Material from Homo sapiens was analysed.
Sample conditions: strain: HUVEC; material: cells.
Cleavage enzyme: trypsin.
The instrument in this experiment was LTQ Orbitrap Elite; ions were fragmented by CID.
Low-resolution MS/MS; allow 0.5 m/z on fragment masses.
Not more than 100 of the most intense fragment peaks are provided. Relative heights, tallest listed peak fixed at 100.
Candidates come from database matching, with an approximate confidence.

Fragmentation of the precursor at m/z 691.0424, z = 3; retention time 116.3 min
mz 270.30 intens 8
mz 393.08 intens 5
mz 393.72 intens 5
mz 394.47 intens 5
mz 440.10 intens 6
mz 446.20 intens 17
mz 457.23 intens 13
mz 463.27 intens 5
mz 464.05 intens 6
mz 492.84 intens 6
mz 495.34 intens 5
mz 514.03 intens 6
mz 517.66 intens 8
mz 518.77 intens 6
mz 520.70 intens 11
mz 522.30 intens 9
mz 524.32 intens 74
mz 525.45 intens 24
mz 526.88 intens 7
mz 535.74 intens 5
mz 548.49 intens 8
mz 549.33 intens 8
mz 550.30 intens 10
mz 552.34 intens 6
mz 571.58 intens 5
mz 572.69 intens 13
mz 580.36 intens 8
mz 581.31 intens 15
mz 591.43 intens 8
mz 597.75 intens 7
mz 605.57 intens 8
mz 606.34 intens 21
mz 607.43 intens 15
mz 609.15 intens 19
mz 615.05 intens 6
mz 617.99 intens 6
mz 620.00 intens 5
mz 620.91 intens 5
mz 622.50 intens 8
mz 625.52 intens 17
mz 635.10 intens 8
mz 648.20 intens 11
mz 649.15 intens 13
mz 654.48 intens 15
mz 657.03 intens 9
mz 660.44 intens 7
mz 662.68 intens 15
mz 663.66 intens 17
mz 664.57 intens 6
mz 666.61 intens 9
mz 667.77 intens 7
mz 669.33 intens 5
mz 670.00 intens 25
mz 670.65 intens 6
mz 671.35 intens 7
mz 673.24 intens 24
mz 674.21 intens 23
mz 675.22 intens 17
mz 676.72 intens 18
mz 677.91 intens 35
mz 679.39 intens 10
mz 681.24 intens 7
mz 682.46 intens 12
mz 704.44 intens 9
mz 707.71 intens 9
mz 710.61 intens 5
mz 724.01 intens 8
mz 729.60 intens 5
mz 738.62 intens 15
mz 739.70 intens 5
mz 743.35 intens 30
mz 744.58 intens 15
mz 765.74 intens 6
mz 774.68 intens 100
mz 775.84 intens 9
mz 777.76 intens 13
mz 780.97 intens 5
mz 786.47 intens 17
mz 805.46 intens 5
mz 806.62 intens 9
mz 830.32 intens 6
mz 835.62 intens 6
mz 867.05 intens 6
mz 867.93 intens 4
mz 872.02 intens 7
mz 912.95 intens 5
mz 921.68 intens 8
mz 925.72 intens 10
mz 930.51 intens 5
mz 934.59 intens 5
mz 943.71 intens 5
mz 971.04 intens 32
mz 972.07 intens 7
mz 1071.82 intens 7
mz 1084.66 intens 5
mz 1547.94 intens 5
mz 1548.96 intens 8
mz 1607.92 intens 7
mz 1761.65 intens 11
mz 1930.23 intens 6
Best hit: MSVQPTVSLGGFEITPPVVL (prob. 90%)
Mods: none; Molecular formula: C95H155N21O28S; Error: -0.8 ppm; Bond coverage: 6 of 19; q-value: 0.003; Protein match: Nucleophosmin (NPM1, P06748); Protein's organism: Homo sapiens; Measured neutral mass: 2070.105 Da; Cleavage: one end was not made by the enzyme; Residues whose order the peaks leave open: M1-Q4, P5-V7, L9-E13, P16-L20
Labelled peaks: 524.32 is y5; 625.52 is y6; 738.62 is y7; 446.20 is b4; 743.35 is b7; 830.32 is b8; 724.01 is b14++; 774.68 is b15++; 1607.92 is y16-H2O; 525.45 is y5 13C; 739.70 is y7 13C